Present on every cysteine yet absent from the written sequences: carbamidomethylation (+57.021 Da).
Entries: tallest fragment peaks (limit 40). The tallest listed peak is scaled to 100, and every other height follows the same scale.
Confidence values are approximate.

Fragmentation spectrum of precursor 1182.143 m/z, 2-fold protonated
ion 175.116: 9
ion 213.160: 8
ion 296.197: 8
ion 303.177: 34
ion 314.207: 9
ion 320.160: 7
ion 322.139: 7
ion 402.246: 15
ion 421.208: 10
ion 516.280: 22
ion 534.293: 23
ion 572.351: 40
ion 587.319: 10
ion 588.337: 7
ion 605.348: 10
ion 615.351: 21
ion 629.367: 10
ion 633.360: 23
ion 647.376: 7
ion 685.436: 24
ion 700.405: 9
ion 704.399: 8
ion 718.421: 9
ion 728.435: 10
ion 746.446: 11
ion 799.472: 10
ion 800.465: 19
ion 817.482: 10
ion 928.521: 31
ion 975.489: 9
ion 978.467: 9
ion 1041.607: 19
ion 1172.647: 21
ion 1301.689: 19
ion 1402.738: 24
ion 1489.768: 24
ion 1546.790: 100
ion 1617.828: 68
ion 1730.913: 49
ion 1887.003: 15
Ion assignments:
| m/z | ion |
|---|---|
| 175.116 | y1 |
| 303.177 | y3 |
| 402.246 | y4 |
| 572.351 | y6 |
| 685.436 | y7 |
| 800.465 | y8 |
| 928.521 | y9 |
| 1041.607 | y10 |
| 1172.647 | y11 |
| 1301.689 | y12 |
| 1402.738 | y13 |
| 1489.768 | y14 |
| 1546.790 | y15 |
| 1617.828 | y16 |
| 1730.913 | y17 |
| 1887.003 | y19 |
| 213.160 | b2 |
| 314.207 | b3 |
| 534.293 | b5 |
| 633.360 | b6 |
| 746.446 | b7 |
| 817.482 | b8 |
| 296.197 | b3-H2O |
| 516.280 | b5-H2O |
| 615.351 | b6-H2O |
| 728.435 | b7-H2O |
| 799.472 | b8-H2O |
| 320.160 | internal YGV |
| 322.139 | internal TYG |
| 421.208 | internal VTYG |
Suggested sequence: LVTYGVLAGSTEMIQDIGLVGAR
ID confidence: probable, 90%
Modified residues: none; Formula: C104H175N27O33S; Calculated monoisotopic mass: 2362.2566 Da; Bonds covered: 19 of 22; Observed mass: 2362.271 Da; Residues whose order the peaks leave open: L1-V2, G18-L19, G21-A22

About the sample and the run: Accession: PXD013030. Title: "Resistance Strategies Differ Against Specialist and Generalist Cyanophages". Recorded for this sample: organism: Synechococcus; treatment: cyanophage infection. Digestion of the proteins employed trypsin. Instrument: Q Exactive, HCD.